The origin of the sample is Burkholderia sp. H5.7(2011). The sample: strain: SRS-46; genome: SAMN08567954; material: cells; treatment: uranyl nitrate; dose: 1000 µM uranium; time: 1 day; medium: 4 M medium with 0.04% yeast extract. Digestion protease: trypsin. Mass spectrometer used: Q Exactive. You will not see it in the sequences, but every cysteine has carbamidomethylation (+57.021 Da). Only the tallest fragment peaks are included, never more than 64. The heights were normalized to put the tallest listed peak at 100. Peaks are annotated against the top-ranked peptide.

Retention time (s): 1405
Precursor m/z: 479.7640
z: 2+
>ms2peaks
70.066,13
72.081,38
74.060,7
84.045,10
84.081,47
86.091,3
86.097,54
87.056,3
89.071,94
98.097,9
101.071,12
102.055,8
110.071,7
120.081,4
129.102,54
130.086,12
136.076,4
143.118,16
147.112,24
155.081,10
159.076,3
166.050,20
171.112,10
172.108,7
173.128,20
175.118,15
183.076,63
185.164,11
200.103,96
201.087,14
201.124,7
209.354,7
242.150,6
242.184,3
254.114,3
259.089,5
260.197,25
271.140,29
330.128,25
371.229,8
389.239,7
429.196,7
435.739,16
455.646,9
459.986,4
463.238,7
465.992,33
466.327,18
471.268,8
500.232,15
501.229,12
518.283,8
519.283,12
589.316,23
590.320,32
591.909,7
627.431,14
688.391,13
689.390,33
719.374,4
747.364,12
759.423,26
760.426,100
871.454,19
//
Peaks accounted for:
  147.112 y1
  260.197 y2
  389.239 y3
  518.283 y4
  589.316 y5
  688.391 y6
  759.423 y7
  200.103 b2
  271.140 b3
  129.102 y1-18
  130.086 y1-17
  242.184 y2-18
  371.229 y3-18
  183.076 b2-17
  254.114 b3-17
  172.108 a2
  242.150 int. AVA
  330.128 int. AEE
  429.196 int. VAEE
  72.081 V immonium
  84.045 E-18 immonium
  84.081 K-17 immonium
  86.097 L/I immonium
  101.071 Q immonium
  102.055 E immonium
Shortlist:
* AQAVAEEIK (confident)
Monoisotopic mass: 957.5131 Da; Error: +0.4 ppm; Intensity explained: 49%